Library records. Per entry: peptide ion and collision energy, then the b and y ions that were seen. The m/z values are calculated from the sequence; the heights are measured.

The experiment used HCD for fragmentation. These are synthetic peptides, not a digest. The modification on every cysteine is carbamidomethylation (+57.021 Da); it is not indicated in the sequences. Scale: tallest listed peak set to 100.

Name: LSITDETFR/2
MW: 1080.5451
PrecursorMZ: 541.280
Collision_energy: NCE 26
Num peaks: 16
175.12 2 y1
201.12 33 b2
314.21 2 b3
322.19 2 y2
384.68 2 y6++
415.26 6 b4
423.24 6 y3
441.22 18 y7++
484.74 2 y8++
530.28 1 b5
552.28 12 y4
667.30 34 y5
760.37 1 b7
768.35 100 y6
881.44 47 y7
968.47 40 y8

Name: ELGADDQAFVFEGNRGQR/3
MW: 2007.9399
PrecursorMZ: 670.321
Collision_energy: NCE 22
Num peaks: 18
175.12 2 y1
243.13 15 b2
300.16 3 b3
344.19 2 y6++
360.20 2 y3
371.19 2 b4
408.71 3 y7++
482.24 12 y8++
486.22 1 b5
531.78 11 y9++
605.31 26 y10++
640.83 37 y11++
687.36 1 y6
704.86 24 y12++
762.37 50 y13++
819.88 91 y14++
855.40 15 y15++
883.91 100 y16++

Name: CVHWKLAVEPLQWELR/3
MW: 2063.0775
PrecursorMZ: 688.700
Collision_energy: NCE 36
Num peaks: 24
175.12 17 y1
260.11 4 b2
288.20 22 y2
397.17 40 b3
412.72 2 b6++
417.25 10 y3
448.23 5 b7++
471.26 6 y7++
583.24 15 b4
603.32 35 y4
711.34 8 b5
731.38 42 y5
731.39 42 b12++
824.42 8 b6
824.43 8 b13++
844.47 24 y6
895.46 12 b7
941.52 100 y7
994.53 5 b8
1070.56 15 y8
1123.57 5 b9
1169.63 4 y9
1240.67 4 y10
1353.75 4 y11

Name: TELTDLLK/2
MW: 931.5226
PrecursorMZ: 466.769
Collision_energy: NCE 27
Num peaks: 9
147.11 8 y1
231.10 57 b2
260.20 4 y2
344.18 4 b3
373.28 4 y3
488.31 6 y4
589.36 26 y5
702.44 100 y6
831.48 14 y7

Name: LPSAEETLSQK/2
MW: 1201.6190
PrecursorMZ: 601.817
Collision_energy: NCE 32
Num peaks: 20
147.11 16 y1
211.14 13 b2
275.17 4 y2
298.18 4 b3
362.20 15 y3
369.21 2 b4
475.29 5 y4
496.75 1 y9++
498.26 2 b5
545.27 100 y10++
576.34 10 y5
627.30 2 b6
705.38 10 y6
728.35 4 b7
834.42 14 y7
841.43 1 b8
905.46 21 y8
928.46 1 b9
992.49 46 y9
1089.54 12 y10